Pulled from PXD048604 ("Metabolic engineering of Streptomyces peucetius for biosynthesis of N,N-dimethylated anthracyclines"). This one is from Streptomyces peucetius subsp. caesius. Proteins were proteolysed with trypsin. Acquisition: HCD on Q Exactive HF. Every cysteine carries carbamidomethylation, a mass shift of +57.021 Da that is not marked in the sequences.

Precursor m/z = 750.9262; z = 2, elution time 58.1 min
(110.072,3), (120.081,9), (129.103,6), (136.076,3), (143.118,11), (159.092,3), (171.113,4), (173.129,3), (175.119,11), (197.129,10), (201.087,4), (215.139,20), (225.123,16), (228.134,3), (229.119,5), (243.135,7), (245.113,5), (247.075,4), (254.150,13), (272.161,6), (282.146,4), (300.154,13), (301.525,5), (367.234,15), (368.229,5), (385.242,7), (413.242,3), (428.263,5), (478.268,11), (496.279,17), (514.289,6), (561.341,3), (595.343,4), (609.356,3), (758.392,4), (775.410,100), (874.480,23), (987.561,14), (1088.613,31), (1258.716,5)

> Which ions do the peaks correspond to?
y1: 175.119
y4: 428.263
y7: 775.410
y8: 874.480
y9: 987.561
y10: 1088.613
y12: 1258.716
b2: 243.135
b3: 300.154
b4: 413.242
b5: 514.289
y7-NH3: 758.392
b2-H2O: 225.123
b3-H2O: 282.146
b5-H2O: 496.279
b6-H2O: 609.356
a2: 215.139
a3: 272.161
a4: 385.242
int(LG-CO): 143.118
int(LG): 171.113
int(VP): 197.129
int(PVG): 254.150
imm. Y: 136.076

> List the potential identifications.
{"ELGITLVPYSPVGR": 0.99}

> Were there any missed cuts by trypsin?
Zero.